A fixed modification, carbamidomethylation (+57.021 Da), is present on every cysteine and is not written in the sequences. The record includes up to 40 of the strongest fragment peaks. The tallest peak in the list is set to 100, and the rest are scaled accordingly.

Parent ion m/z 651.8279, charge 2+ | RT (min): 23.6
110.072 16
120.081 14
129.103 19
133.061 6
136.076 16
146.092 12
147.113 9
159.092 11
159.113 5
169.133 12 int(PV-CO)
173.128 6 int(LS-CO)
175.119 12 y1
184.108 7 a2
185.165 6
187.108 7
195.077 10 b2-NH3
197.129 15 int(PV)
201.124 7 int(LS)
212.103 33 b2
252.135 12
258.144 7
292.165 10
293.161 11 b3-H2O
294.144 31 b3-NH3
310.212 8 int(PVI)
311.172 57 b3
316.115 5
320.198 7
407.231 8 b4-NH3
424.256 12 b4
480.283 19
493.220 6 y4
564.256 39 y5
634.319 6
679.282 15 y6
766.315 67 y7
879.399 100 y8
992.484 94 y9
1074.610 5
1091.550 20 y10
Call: NPVILSDACASR
Posterior probability: 99%
Other candidates: none close
PTMs: only the fixed ones
Calculated mass: 1301.6398 Da
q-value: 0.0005
Source protein: Pyruvate decarboxylase isozyme 3 (PDC6, P26263)
Location: 213-224
Species: Saccharomyces cerevisiae
Precursor neutral mass: 1301.641 Da
Stretches of unproven order: N1-P2, C9-S11

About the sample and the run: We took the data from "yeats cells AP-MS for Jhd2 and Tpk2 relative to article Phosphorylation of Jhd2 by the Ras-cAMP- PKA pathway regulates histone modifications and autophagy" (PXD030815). The sample was obtained from Saccharomyces cerevisiae. Recorded for this sample: material: affinity-purified protein complexes from cell lysate; medium: YPD rich medium; time: grown to OD600 1.0; extract: anti-FLAG or IgG bead affinity purification, on-bead trypsin digest. The peptides come from proteins digested with trypsin. Instrument: Q Exactive HF (fragmentation by HCD).